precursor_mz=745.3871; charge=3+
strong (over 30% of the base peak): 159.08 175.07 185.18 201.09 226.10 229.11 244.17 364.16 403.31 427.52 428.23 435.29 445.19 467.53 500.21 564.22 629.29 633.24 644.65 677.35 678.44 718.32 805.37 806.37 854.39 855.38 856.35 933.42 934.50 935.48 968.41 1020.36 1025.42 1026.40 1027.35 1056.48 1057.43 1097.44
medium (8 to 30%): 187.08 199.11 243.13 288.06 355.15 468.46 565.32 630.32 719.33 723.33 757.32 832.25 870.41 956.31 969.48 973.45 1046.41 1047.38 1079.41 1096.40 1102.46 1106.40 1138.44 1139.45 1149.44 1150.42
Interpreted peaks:
* 185.18 = y1
* 500.21 = y4
* 629.29 = y5
* 757.32 = y6
* 854.39 = y7
* 968.41 = y8
* 1138.44 = y10
* 364.16 = b3
* 435.29 = b4
* 564.22 = b5
* 677.35 = b6
* 805.37 = b7
* 403.31 = b7(2+)
* 933.42 = b8
* 1096.40 = b9
* 199.11 = a2
* 1025.42 = y9 or b18(2+)
* 969.48 = y8 13C
Peptide: ILHAELQQYLGNPQESLDR[+10.0083]
Confidence: 0.99
Calculated monoisotopic mass: 2233.1367 Da
Backbone bonds with an ion: 13 of 18
From protein: Trafficking protein particle complex subunit 12 (TRAPPC12, Q8WVT3)
Residues: 482-500
Measured neutral mass: 2233.139 Da

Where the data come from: This sample is of Homo sapiens origin. What were the spectra measured on? Orbitrap Fusion. Fragment m/z values are accurate only to about 0.5.